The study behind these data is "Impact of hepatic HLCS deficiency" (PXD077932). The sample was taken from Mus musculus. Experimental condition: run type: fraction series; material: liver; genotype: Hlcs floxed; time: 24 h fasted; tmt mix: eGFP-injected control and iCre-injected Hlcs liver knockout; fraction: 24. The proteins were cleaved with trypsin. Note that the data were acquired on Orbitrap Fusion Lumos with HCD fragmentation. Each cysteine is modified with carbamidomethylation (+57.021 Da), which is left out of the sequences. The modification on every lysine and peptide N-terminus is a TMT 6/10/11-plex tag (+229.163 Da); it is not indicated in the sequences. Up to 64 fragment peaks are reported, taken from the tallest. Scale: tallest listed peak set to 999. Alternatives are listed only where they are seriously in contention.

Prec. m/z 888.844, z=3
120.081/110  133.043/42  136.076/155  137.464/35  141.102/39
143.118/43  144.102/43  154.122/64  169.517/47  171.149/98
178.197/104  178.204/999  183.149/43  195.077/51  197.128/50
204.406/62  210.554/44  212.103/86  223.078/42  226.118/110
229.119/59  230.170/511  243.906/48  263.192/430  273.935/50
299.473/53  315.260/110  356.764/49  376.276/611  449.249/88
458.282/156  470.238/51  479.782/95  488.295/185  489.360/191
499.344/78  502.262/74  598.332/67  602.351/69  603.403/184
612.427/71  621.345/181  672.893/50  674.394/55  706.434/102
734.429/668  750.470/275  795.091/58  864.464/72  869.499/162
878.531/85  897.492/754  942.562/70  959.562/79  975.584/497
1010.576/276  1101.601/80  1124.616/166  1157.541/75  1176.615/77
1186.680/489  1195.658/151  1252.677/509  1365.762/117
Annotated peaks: 376.276: y1, 489.360: y2, 603.403: y3, 750.470: y4, 878.531: y5, 975.584: y6, 488.295: y6 2+, 1186.680: y8, 458.282: b2, 621.345: b3, 734.429: b4, 897.492: b5, 1010.576: b6, 1124.616: b7, 1195.658: b8, 1252.677: b9, 1365.762: b10, 479.782: y6-NH3 2+, 315.260: a1, 706.434: a4, 869.499: a5, 212.103: PN internal, 226.118: PQ internal, 120.081: imm(F), 136.076: imm(Y), 230.170: cleaved tag
Peptide candidates:
  LDYLYLNAGILPNPQFNLK: 0.99
Calculated mass: 2663.5093 Da; Share of listed intensity explained: 66%; Bonds covered: 16 of 18; Species: Mus musculus; Stretches of unproven order: L1-D2, P12-N13